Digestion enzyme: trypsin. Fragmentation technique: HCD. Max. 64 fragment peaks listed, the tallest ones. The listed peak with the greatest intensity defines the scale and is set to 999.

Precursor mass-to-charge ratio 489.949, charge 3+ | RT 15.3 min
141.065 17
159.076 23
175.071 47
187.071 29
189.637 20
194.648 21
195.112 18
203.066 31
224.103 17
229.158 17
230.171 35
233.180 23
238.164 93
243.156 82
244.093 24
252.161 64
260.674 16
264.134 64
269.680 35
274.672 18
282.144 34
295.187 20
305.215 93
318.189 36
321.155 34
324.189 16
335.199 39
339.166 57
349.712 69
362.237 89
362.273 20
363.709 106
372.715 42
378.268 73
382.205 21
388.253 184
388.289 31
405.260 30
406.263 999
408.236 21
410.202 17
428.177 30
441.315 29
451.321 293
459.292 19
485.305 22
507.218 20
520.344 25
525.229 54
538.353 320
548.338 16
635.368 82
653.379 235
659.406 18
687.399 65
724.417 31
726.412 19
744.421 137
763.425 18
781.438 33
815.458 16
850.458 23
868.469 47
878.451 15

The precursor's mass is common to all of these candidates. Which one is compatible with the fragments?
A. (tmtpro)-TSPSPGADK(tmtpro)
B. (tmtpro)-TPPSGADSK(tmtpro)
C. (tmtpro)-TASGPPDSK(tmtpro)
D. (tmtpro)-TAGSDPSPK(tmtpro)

(tmtpro)-TPPSGADSK(tmtpro), listed as B. Counting the matched b and y ions gives 2 for A, 11 for B, 6 for C and 2 for D.

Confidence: 99%
Annotation:
| m/z | ion |
|---|---|
| 159.08 | internal AD-CO |
| 175.07 | internal DS-CO |
| 187.07 | internal AD |
| 195.11 | internal PP |
| 203.07 | internal DS |
| 244.09 | internal GAD |
| 260.67 | y2-H2O^2 |
| 264.13 | internal PPS-H2O |
| 269.68 | y2^2 |
| 282.14 | internal PPS |
| 305.22 | intact tag |
| 318.19 | y3-H2O^2 |
| 339.17 | internal PPSG |
| 378.27 | a1 |
| 406.26 | b1 |
| 410.20 | internal PPSGA |
| 428.18 | internal PSGAD |
| 451.32 | y1 |
| 485.31 | b2-H2O |
| 520.34 | y2-H2O |
| 525.23 | internal PPSGAD |
| 538.35 | y2 |
| 635.37 | y3-H2O |
| 653.38 | y3 |
| 659.41 | a4 |
| 687.40 | b4 |
| 724.42 | y4 |
| 726.41 | b5-H2O |
| 744.42 | b5 |
| 763.43 | y5-H2O |
| 781.44 | y5 |
| 815.46 | b6 |
| 850.46 | y6-H2O |
| 868.47 | y6 |